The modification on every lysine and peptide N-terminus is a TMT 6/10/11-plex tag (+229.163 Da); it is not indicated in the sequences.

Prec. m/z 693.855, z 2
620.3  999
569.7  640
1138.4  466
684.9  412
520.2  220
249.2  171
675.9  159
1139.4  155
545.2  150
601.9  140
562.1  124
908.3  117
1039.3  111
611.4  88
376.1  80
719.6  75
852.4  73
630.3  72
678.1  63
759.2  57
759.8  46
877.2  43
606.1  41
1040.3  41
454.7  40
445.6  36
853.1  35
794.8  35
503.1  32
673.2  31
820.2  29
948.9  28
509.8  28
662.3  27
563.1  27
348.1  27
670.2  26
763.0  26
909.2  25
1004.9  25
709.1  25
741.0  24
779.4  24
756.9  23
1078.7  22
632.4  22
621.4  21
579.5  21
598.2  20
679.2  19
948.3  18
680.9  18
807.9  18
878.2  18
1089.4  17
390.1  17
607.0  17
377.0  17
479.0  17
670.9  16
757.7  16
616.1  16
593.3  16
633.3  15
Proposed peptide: TFTVTEMVTE
Certainty: almost certain, 99%
Alternatives: none in contention
Matched intensity: 29%; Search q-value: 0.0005; Source protein: Immunoglobulin G-binding protein G (spg, P06654); Position in protein: 347-356; Organism: Streptococcus sp.; Observed mass: 1385.695 Da; Cleavage: one end was not made by the enzyme; Order not fixed by the main ion series: T1-V4, T5-E6, T9-E10
Peak assignments: 1138.4 -> b8 | 684.9 -> precursor-H2O 2+ | 1139.4 -> b8 iso1 | 562.1 -> b3-NH3 | 908.3 -> b6 | 1039.3 -> b7 | 678.1 -> b4 | 1040.3 -> b7 iso1 | 563.1 -> b3-NH3 iso1 | 348.1 -> y3 | 709.1 -> y6 | 679.2 -> b4 iso1

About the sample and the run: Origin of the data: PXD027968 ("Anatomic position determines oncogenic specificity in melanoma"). The sample was taken from Homo sapiens. Experimental condition: strain: WM3918; material: melanoma cells; genotype: CRKL overexpression; extract: anti-V5 immunoprecipitation; multiplexed groups: V5-tagged CRKL bait (6 replicates) and untagged CRKL control (5 replicates). Digested with trypsin. Fragmentation by CID; spectra measured on Orbitrap Fusion Lumos. Fragment masses are of low resolution, good to about 0.5 m/z.